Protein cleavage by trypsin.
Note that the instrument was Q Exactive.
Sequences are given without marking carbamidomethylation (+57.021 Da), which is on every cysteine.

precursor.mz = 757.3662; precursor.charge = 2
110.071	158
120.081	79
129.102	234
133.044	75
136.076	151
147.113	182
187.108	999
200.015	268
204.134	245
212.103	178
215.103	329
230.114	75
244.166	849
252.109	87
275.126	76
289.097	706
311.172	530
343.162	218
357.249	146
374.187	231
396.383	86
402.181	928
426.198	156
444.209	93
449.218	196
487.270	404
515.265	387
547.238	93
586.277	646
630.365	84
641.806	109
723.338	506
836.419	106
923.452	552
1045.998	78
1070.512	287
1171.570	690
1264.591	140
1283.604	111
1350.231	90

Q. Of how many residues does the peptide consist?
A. The peptide is 13 residues long.

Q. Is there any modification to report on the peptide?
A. No, there is none to report.

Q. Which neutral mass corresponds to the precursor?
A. 1512.718 Da; that is (m/z − 1.00728) times 2.

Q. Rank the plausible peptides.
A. DVQTFSLHHNMGK
Match probability: 99%

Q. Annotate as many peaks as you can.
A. {"147.113": "y1", "204.134": "y2", "449.218": "y4", "586.277": "y5", "723.338": "y6", "836.419": "y7", "923.452": "y8", "1070.512": "y9", "1171.570": "y10", "215.103": "b2", "343.162": "b3", "444.209": "b4", "129.102": "y1-18", "641.806": "y11-17^2", "426.198": "b4-18", "187.108": "a2", "212.103": "int(QT-18)", "230.114": "int(QT)", "252.109": "int(HN)", "275.126": "int(HH)", "110.071": "imm(H)", "120.081": "imm(F)"}

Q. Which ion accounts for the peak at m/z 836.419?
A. The identity of the m/z 836.419 peak is y7: the last 7 residues (LHHNMGK), charge 1+.

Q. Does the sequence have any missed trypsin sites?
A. It has none.

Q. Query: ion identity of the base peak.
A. It is a2 at m/z 187.108: the first 2 residues (DV), charge 1+, minus CO.